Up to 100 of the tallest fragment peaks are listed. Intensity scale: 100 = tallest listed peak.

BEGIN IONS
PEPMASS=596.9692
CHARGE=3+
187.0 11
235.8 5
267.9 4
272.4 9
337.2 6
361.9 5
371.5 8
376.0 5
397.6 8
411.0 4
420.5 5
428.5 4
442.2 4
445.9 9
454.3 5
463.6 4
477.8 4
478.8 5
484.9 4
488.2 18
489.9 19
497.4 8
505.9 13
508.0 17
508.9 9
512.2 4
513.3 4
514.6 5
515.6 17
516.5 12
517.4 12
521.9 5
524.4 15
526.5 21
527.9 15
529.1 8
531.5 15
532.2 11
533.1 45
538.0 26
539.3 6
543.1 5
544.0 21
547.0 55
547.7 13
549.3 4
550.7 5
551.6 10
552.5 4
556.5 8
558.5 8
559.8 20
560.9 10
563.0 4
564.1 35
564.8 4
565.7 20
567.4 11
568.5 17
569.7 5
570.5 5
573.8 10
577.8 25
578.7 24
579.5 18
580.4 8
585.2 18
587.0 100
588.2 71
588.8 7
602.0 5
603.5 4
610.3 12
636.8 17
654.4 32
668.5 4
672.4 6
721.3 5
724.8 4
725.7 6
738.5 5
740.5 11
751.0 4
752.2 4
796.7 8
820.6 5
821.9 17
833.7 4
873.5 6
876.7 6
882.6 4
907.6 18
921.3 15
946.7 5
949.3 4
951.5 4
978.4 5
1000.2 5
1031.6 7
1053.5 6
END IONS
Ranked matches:
#1 AAGNNAAPAPSAAASSVAYK - 90%
Chemical formula: C76H121N23O27; Matched intensity: 15%; Protein's organism: Serendipita vermifera; Measured neutral mass: 1787.886 Da; Residues whose order the peaks leave open: A1-A7, P8-A9, S11-A12, S16-A18
Labelled peaks:
- y5, 567.4
- y6, 654.4
- y10^2, 477.8
- y11^2, 526.5
- y13^2, 610.3
- b12^2, 497.4
- b13^2, 533.1
- b14^2, 568.5
- b18^2, 740.5
- b19^2, 821.9
- y5-H2O, 549.3

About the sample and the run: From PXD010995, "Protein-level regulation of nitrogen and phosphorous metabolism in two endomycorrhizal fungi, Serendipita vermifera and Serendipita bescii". Taxonomy: Serendipita vermifera MAFF 305830. Sample conditions: method: 2D LC-MS/MS, LTQ Orbitrap. The peptides result from digestion with trypsin. Fragment tolerance: 0.5 m/z.